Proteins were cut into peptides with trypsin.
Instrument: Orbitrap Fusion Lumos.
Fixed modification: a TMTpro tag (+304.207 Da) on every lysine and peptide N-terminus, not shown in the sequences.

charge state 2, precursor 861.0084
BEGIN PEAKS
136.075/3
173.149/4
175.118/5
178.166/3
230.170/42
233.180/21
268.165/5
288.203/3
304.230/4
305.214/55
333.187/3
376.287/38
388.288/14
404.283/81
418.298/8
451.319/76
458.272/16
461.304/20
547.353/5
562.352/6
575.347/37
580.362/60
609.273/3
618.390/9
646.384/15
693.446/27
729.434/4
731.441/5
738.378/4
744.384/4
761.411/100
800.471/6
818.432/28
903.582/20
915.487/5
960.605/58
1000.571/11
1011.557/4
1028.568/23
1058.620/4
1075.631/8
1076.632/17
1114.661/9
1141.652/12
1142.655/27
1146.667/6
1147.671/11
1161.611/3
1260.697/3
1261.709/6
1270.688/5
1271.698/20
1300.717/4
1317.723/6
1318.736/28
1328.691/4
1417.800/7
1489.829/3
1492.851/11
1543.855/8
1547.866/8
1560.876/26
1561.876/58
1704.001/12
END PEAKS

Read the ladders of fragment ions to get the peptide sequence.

The precursor is at m/z 861.0084, its charge is 2+, and its neutral mass is 1720.002 Da.

The y series goes from the C-terminus, and its starting value is water plus a proton (19.018):
y1 451.319: +432.301 = K(+304.21)
y2 580.362: +129.043 = E
y3 693.446: +113.084 = L/I
y5 903.582: +210.136 = a gap (could be L/I + P, in either order)
y6 960.605: +57.023 = G
y7 1075.631: +115.026 = D
y8 1146.667: +71.036 = A
y10 1317.723: +171.056 = a gap (could be G + N, in either order)
End of the y ladder to MH+: 403.29 = V with the terminal +304.21

b ladder, starting at 1.007 for a proton, read from the N-terminus:
b1 404.283: +403.276 = V with the terminal +304.21
b2 461.304: +57.021 = G
b3 575.347: +114.043 = N
b4 646.384: +71.037 = A
b5 761.411: +115.027 = D
b6 818.432: +57.021 = G
b7 915.487: +97.055 = P
b8 1028.568: +113.081 = L/I
b9 1141.652: +113.084 = L/I
b10 1270.688: +129.036 = E
From: last b ion; to: whole peptide (MH+ - H2O); difference: 432.31 = K(+304.21)

Result: VGNADGPLIEK, 1720.002 Da (calculated). Note that the steps do not separate L from I.

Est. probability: 99%
Assigned peaks:
* 268.17 = internal GPL
* 305.21 = cleaved tag
* 376.29 = a1
* 404.28 = b1
* 451.32 = y1
* 461.30 = b2
* 547.35 = a3
* 562.35 = y2-H2O
* 575.35 = b3
* 580.36 = y2
* 618.39 = a4
* 646.38 = b4
* 693.45 = y3
* 744.38 = b5-NH3
* 761.41 = b5
* 818.43 = b6
* 903.58 = y5
* 915.49 = b7
* 960.61 = y6
* 1000.57 = a8
* 1028.57 = b8
* 1075.63 = y7
* 1141.65 = b9
* 1146.67 = y8
* 1270.69 = b10
* 1300.72 = y10-NH3
* 1317.72 = y10